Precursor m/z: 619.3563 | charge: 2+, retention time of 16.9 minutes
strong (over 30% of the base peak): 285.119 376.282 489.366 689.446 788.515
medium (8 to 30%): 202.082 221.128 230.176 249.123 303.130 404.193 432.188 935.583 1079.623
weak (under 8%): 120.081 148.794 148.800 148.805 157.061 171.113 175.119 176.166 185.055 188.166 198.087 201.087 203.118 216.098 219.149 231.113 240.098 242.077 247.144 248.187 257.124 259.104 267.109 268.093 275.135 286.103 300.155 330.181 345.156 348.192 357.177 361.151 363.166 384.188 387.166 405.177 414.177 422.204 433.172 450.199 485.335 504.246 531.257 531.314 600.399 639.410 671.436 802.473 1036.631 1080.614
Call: SNTFVAELK[+229.1629], 0.99
PTMs: a TMT 6/10/11-plex tag on K9
Formula: C53[13C]4H93N12[15N]O17
Precursor mass error: +5.1 ppm
Intensity explained: 78%
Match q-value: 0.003
Source protein: Malate dehydrogenase (mdh, P61891)
Measured neutral mass: 1236.698 Da
Order not shown by the fragments: S1-N2, A6-E7
Labelled peaks: F immonium (120.081), int VA (171.113), b2-NH3 (185.055), int NT-H2O (198.087), int AE (201.087), b2 (202.082), int NT (216.098), int FV-CO (219.149), int TF-CO (221.128), int TF-H2O (231.113), int FV (247.144), int TF (249.123), a3 (275.135), b3-H2O (285.119), b3-NH3 (286.103), int VAE (300.155), b3 (303.130), int TFV-H2O (330.181), int NTF-H2O (345.156), int TFV (348.192), int NTF (363.166), y1 (376.282), a4 (422.204), b4-H2O (432.188), b4-NH3 (433.172), b4 (450.199), y2 (489.366), b5-H2O (531.257), y3-H2O (600.399), y4-H2O (671.436), y4 (689.446), y5 (788.515), y6 (935.583), y7 (1036.631)

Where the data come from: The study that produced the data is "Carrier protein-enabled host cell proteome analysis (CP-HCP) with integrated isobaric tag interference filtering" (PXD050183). Source species: Escherichia coli. Experimental condition: strain: DH5-alpha; material: cell lysate digest; medium: LB broth. The sample was digested using trypsin. Instrument and fragmentation method: Orbitrap Fusion, HCD.